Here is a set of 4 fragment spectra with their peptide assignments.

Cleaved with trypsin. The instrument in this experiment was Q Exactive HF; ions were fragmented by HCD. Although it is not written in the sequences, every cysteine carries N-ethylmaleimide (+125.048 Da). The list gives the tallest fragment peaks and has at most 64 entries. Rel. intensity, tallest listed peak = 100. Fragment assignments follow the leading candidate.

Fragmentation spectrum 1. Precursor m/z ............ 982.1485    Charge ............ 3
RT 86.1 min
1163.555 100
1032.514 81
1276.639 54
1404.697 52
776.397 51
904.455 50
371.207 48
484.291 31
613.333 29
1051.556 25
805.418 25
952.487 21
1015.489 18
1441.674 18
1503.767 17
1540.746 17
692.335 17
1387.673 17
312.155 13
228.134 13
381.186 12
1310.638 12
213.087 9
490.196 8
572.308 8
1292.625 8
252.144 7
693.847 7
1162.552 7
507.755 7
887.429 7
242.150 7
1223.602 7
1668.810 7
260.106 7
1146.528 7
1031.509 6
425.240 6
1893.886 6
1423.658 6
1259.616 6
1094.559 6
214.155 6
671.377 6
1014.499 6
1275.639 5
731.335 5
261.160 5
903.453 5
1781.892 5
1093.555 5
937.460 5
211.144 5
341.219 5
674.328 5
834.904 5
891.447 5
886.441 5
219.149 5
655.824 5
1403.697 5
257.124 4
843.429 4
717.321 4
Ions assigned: y2 +WR[+10.0083] at 371.207, y3 +I at 484.291, y4 +E at 613.333, y5 +Y at 776.397, y6 +Q at 904.455, y7 +Q at 1032.514, y8 +M at 1163.555, y9 +L at 1276.639, y10 +Q at 1404.697, y11 +V at 1503.767, y15 at 1893.886, b2 +DK[+8.0142] at 252.144, b3 +E at 381.186, b6 +PDV at 692.335, b7 +L at 805.418, b8 +F at 952.487, b9 +V at 1051.556, b11 +GD at 1223.602, b12 +S at 1310.638, b12++ at 655.824, b13 +M at 1441.674, b14 +V at 1540.746, b15 +Q at 1668.810, b15++ at 834.904, b16 +L at 1781.892, b16++ at 891.447, y6-H2O at 886.441, y6-NH3 at 887.429, y7-H2O at 1014.499, y7-NH3 at 1015.489, y7-H2O++ at 507.755, y8-NH3 at 1146.528, y9-NH3 at 1259.616, y10-NH3 at 1387.673, y10-H2O++ at 693.847, b6-H2O at 674.328, b12-H2O at 1292.625, b13-H2O at 1423.658, internal PD at 213.087, internal QL-CO at 214.155, internal VQ at 228.134, internal QL at 242.150, internal QQ at 257.124, internal MQ at 260.106, internal LF at 261.160, internal PDV at 312.155, internal VQL at 341.219, internal PDVL at 425.240, internal PDVLF at 572.308, internal PDVLFV at 671.377
First choice: DK[+8.0142]EPDVLFVGDSMVQLMQQYEIWR[+10.0083] 99%
PTMs: a heavy SILAC label on K2 and a heavy SILAC label on R24
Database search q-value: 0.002

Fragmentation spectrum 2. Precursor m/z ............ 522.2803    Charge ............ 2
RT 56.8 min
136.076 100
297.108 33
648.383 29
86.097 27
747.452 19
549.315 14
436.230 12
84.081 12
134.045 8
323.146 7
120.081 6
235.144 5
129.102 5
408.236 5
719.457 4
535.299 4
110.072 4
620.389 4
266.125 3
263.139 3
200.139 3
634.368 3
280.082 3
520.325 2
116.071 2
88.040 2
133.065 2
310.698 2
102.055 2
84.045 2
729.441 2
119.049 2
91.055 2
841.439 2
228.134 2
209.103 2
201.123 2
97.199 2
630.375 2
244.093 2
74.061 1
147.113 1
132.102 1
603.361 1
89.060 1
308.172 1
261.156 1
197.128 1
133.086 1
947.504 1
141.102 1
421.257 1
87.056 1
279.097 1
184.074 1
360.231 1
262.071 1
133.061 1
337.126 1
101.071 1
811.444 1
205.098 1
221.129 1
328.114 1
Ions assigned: y1 +D at 134.045, y2 +Y at 297.108, b3 +GAH at 266.125, b4 +G at 323.146, b5 +I at 436.230, b6 +I at 549.315, b7 +V at 648.383, b8 +V at 747.452, y2-H2O at 279.097, b7-H2O at 630.375, b8-H2O at 729.441, a2 at 101.071, a5 at 408.236, a7 at 620.389, a8 at 719.457, internal AH at 209.103, internal VY-CO at 235.144, internal VY at 263.139, internal HGI at 308.172, internal HGII at 421.257, immonium L/I at 86.097, immonium D at 88.040, immonium H at 110.072, immonium Y at 136.076
First choice: GAHGIIVVYD 99%
PTMs: none
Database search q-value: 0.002
Source protein: RAB family (rab-1, Q9UAQ6)
Protein positions: 83-92
Taxon: Caenorhabditis elegans

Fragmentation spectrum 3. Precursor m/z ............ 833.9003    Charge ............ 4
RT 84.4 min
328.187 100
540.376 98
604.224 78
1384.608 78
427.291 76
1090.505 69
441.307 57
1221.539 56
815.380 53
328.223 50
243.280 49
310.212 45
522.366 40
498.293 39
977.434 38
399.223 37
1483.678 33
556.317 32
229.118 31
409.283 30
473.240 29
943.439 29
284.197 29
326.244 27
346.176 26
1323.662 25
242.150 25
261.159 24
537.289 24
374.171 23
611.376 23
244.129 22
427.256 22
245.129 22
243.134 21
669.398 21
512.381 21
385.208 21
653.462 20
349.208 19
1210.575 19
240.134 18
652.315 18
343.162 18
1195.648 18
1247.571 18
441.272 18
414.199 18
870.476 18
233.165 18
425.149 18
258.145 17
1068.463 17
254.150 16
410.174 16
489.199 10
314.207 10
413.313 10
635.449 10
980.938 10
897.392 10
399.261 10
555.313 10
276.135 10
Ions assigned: y3 +HGK[+8.0142] at 349.208, y5 +ST at 537.289, y6 +D at 652.315, y7 +Y at 815.380, y8 +Q at 943.439, y9 +F at 1090.505, y10 +M at 1221.539, y11 +Y at 1384.608, y12 +V at 1483.678, y14++ +YM[+15.9949] at 897.392, y17++ +DLN at 1068.463, b3 +VDI at 328.187, b4 +V at 427.256, b5 +A at 498.293, b6 +I at 611.376, a4 at 399.261, internal IVA at 284.197, internal IND at 343.162, internal DIVA at 399.223, internal YM[+15.9949]V at 410.174, internal AIND at 414.199, internal NYM[+15.9949] at 425.149, internal DPFI at 473.240
First choice: VDIVAINDPFIDLNYM[+15.9949]VYMFQYDSTHGK[+8.0142] 99%
PTMs: oxidation on M16 and a heavy SILAC label on K28
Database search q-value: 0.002

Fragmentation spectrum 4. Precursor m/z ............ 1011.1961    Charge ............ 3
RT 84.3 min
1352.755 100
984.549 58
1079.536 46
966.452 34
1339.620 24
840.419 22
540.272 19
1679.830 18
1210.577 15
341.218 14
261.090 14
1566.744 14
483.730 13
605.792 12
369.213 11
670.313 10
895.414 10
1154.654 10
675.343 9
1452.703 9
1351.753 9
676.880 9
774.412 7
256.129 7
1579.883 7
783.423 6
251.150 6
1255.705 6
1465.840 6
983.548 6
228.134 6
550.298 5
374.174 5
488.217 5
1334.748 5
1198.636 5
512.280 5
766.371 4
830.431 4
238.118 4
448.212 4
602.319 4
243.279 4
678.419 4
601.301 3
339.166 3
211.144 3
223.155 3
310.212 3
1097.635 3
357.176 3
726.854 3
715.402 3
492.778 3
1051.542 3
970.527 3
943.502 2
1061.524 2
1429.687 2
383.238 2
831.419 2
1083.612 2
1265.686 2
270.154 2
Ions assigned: y2 +DK[+8.0142] at 270.154, y3 +L at 383.238, y4 +E at 512.280, y5 +Y at 675.343, y6 +V at 774.412, y8 +PI at 984.549, y8++ at 492.778, y9 +I at 1097.635, y10 +G at 1154.654, y11 +T at 1255.705, y12 +P at 1352.755, y12++ at 676.880, y13 +L at 1465.840, y14 +N at 1579.883, b2 +HL at 251.150, b5 +EGL at 550.298, b7 +SE at 766.371, b8 +E at 895.414, b8++ at 448.212, b9 +A at 966.452, b9++ at 483.730, b10 +I at 1079.536, b10++ at 540.272, b11 +M at 1210.577, b11++ at 605.792, b12 +E at 1339.620, b12++ at 670.313, b13 +L at 1452.703, b13++ at 726.854, b14 +N at 1566.744, b15 +L at 1679.830, b15++ at 840.419, y12-H2O at 1334.748, b10-H2O at 1061.524, b15-H2O++ at 831.419, a2 at 223.155, a10 at 1051.542, internal LP at 211.144, internal LN at 228.134, internal PTG-H2O at 238.118, internal PTG at 256.129, internal ME at 261.090, internal PIV at 310.212, internal ELN-H2O at 339.166, internal LNL at 341.218, internal ELN at 357.176, internal LPTG at 369.213, internal IME at 374.174, internal MELN at 488.217, internal PIVYE at 602.319, internal PIVYEL at 715.402
First choice: HLEGLSEEAIMELNLPTGIPIVYELDK[+8.0142] 99%
PTMs: a heavy SILAC label on K27
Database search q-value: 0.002